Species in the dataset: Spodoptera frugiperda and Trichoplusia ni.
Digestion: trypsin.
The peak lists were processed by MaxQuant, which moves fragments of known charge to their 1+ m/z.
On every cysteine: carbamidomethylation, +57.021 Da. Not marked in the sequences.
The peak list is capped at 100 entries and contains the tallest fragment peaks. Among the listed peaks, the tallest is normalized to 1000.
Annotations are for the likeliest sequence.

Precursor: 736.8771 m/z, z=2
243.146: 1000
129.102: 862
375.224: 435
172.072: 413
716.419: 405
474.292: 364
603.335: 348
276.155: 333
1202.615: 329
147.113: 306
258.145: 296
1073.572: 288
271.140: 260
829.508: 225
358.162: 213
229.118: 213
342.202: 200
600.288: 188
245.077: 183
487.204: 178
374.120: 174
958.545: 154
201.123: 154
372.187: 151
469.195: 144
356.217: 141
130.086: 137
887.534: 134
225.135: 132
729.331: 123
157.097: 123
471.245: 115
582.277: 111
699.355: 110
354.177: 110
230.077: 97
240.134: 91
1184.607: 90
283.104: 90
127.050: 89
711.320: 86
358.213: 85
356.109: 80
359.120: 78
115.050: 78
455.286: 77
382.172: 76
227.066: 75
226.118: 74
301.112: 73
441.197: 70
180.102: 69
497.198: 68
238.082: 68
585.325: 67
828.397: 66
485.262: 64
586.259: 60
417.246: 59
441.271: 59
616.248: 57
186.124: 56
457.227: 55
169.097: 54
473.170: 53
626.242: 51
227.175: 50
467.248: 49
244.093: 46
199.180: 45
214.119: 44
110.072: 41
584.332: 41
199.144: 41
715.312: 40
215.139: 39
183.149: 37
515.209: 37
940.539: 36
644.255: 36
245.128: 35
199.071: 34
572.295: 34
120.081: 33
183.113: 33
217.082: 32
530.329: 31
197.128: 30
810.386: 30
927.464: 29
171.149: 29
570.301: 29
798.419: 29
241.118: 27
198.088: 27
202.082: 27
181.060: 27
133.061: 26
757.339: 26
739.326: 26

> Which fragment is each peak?
115.050 b2 | 129.102 y1-H2O | 130.086 y1-NH3 | 147.113 y1 | 157.097 internal GV | 171.149 internal VV-CO | 172.072 b3 | 199.144 internal VV | 199.180 internal II-CO | 201.123 internal VE-CO | 214.119 internal GGV | 217.082 internal ED-CO | 227.066 internal ED-H2O | 227.175 internal II | 229.118 internal VE | 243.146 a4 | 245.077 internal ED | 258.145 y2-H2O | 271.140 b4 | 276.155 y2 | 342.202 internal IEV | 356.109 internal EDE-H2O | 356.217 internal EII | 358.162 internal DEI | 374.120 internal EDE | 375.224 y3 | 382.172 b5-H2O | 441.271 internal IEVV | 455.286 internal IIEV | 457.227 internal EVVE | 471.245 internal DEII | 474.292 y4 | 485.262 internal EIIE | 487.204 internal EDEI | 497.198 b6-H2O | 515.209 b6 | 585.325 y5-H2O | 603.335 y5 | 626.242 b7-H2O | 644.255 b7 | 699.355 y13-H2O++ | 716.419 y6 | 739.326 b8-H2O | 757.339 b8 | 829.508 y7 | 940.539 y8-H2O | 958.545 y8 | 1073.572 y9 | 1184.607 y10-H2O | 1202.615 y10

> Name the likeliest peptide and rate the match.
GGGVEDEIIEVVEK (0.99)

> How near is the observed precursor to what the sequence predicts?
The error is -0.6 ppm, given a calculated m/z of 736.8776.

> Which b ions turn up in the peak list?
b2, b3, b4, b6, b7 and b8.

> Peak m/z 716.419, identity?
m/z 716.419 is y6: the last 6 residues (IEVVEK), charge 1+.